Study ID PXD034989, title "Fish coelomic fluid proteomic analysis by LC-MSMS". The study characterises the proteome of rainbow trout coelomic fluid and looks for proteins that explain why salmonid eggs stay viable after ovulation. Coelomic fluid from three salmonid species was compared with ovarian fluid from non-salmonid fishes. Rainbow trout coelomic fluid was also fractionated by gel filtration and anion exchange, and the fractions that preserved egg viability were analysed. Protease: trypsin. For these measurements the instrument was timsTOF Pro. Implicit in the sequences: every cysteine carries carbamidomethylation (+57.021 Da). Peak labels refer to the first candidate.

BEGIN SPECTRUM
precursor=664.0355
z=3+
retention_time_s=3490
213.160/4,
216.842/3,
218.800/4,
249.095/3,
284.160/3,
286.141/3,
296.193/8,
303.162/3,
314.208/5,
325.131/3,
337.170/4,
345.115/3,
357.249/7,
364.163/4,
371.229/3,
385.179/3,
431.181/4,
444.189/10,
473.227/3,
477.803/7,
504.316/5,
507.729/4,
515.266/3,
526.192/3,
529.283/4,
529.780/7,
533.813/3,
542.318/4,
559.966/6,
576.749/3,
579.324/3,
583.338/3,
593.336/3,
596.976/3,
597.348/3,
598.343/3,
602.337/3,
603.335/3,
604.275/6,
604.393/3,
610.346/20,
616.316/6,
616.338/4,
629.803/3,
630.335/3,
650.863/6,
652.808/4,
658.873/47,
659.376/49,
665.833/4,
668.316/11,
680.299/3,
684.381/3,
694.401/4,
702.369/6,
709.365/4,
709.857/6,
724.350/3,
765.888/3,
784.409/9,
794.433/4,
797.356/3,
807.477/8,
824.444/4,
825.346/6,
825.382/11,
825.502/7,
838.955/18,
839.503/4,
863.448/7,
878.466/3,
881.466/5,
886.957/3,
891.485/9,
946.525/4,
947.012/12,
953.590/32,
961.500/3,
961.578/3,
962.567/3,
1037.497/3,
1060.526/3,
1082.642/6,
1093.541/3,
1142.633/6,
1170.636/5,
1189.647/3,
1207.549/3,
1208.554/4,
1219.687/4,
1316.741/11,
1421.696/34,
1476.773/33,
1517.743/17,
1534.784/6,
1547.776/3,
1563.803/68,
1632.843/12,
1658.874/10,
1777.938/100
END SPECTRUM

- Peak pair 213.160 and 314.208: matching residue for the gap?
  The two peaks differ by 101.048; this matches threonine (T), residue mass 101.048.

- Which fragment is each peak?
  - 357.25: y3
- 504.32: y4
- 953.59: y8
- 1082.64: y9
- 1219.69: y10
- 610.35: y10²⁺
- 1316.74: y11
- 658.87: y11²⁺
- 1476.77: y12
- 1563.80: y13
- 838.96: y14²⁺
- 1777.94: y15
- 213.16: b2
- 314.21: b3
- 1037.50: b9
- 839.50: y7-NH3
- 1658.87: y14-H2O
- 296.19: b3-H2O
- 364.16: internal PHE
- 597.35: internal PRPVF
- 694.40: internal PRPVFP
- 659.38: y11²⁺+i

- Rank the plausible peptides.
  VITLSCPHEPRPVFPIK, secure

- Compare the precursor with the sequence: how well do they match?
  Against the calculated m/z of 664.0363, the error is -1.2 ppm.

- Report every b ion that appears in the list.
  b2, b3 and b9.